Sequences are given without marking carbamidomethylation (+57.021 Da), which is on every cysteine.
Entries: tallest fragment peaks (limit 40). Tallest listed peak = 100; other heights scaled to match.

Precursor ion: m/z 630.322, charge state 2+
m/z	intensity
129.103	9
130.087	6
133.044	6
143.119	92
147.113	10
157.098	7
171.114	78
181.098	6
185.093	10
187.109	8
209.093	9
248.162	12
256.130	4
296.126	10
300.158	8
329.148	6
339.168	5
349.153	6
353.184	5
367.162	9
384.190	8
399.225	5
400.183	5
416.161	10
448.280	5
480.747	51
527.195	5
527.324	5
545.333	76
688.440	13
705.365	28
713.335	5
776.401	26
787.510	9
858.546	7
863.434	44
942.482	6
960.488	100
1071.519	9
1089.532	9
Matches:
* AVEPSACPSLTK [0.99]
Elemental formula: C53H90N14O19S | Calculated mass: 1258.6227 Da | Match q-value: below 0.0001 | Measured neutral mass: 1258.629 Da | Order not fixed by the main ion series: A1-V2, S9-L10
Labelled peaks: 129.10 y_1-H2O, 130.09 y_1-NH3, 133.04 imm. C(cam), 143.12 a_2, 147.11 y_1, 157.10 internal-PS-CO, 171.11 b_2, 185.09 internal-PS, 248.16 y_2, 256.13 internal-PSA, 300.16 b_3, 353.18 y_6 2+, 399.23 internal-PSLT, 416.16 internal-PSAC, 448.28 y_4, 480.75 y_9 2+, 527.32 y_5-H2O, 545.33 y_5, 705.37 y_6, 776.40 y_7, 863.43 y_8, 942.48 y_9-H2O, 960.49 y_9, 1071.52 y_10-H2O, 1089.53 y_10

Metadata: The sample was prepared from Arabidopsis thaliana. Proteins were cut into peptides with trypsin. Acquisition instrument: Q Exactive.